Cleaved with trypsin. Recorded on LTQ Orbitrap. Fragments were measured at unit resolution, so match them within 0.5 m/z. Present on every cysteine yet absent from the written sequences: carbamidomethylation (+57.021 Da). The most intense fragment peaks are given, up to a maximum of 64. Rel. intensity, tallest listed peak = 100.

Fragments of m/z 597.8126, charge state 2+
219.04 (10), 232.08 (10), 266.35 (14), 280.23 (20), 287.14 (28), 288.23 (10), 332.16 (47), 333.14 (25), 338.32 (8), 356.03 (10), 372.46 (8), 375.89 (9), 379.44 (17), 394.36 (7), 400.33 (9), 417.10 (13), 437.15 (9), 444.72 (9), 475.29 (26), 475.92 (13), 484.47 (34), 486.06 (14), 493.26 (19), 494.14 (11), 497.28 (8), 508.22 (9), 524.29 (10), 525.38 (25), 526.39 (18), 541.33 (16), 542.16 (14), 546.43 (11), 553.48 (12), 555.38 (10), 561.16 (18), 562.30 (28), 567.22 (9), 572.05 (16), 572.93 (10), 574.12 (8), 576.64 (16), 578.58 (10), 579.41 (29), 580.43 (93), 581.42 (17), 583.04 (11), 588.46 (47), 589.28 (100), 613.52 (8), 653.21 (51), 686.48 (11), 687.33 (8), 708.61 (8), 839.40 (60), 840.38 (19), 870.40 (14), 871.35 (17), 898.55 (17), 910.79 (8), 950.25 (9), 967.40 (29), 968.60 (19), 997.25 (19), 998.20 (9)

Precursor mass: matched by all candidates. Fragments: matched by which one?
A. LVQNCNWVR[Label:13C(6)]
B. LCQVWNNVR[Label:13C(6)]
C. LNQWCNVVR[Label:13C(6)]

Answer: C

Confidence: 99%
Peak assignments:
280.23	y2
338.32	b3-H2O
356.03	b3
484.47	y7^2
493.26	y4
524.29	b4-H2O
541.33	y8^2
588.46	p-H2O^2
653.21	y5
839.40	y6
840.38	y6+i
967.40	y7